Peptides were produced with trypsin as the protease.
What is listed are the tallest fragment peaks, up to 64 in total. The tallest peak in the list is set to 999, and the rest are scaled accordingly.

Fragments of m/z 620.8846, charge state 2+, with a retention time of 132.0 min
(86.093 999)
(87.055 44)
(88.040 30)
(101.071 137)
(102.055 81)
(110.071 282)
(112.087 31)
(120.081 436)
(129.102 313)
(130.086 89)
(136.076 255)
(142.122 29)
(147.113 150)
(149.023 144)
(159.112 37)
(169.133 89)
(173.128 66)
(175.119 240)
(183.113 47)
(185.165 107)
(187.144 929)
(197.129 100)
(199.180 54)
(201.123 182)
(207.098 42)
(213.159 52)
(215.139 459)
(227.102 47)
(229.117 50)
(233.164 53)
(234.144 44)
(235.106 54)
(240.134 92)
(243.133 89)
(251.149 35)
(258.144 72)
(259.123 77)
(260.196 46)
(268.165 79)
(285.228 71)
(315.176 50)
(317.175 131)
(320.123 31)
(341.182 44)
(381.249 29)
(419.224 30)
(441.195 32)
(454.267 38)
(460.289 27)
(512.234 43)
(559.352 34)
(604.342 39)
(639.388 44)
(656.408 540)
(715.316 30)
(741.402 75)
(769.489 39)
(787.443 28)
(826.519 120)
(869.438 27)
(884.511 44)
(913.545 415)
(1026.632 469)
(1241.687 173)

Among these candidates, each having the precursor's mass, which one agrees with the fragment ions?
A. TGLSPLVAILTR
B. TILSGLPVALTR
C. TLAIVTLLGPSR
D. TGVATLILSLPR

Answer: B

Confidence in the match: 99%
What each peak is:
175.119,y1
460.289,y4
559.352,y5
656.408,y6
769.489,y7
826.519,y8
913.545,y9
1026.632,y10
215.139,b2
639.388,y6-NH3
197.129,b2-H2O
454.267,b5-H2O
187.144,a2
240.134,LSG-H2O internal
258.144,LSG internal
268.165,GLP internal
381.249,LPVA internal
112.087,R-NH3 immonium